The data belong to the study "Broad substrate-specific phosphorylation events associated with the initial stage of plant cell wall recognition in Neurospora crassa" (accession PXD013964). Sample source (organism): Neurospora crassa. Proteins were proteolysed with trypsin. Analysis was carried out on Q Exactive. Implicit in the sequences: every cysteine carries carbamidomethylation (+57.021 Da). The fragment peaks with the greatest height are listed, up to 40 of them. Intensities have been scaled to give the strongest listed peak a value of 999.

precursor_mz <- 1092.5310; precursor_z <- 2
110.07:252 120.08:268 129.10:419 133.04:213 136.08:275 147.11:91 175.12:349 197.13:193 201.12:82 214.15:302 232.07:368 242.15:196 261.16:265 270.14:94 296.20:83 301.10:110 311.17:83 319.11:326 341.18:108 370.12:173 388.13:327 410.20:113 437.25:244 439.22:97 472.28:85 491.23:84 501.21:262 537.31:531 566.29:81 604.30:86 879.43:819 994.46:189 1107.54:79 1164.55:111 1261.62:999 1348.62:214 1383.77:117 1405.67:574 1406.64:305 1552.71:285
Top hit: CASSLLFGSPGLDGGQAEYVR
Match confidence: 90%
Mods: only the fixed ones
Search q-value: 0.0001
Protein: S-(Hydroxymethyl)glutathione dehydrogenase (NCU00028, U9WGL1)
Location: 111-131
Protein's organism: Neurospora crassa
Observed mass: 2183.047 Da
Order taken from the database: C1-A2, S4-L6, G8-S9, G14-A17, Y19-V20
Fragment matches: 175.12 y1 | 437.25 y3 | 566.29 y4 | 879.43 y8 | 994.46 y9 | 1107.54 y10 | 1164.55 y11 | 1261.62 y12 | 1405.67 y14 | 1552.71 y15 | 232.07 b2 | 319.11 b3 | 301.10 b3-H2O | 388.13 b4-H2O | 501.21 b5-H2O | 133.04 a1 | 201.12 internal SL | 261.16 internal LF | 120.08 immonium F | 136.08 immonium Y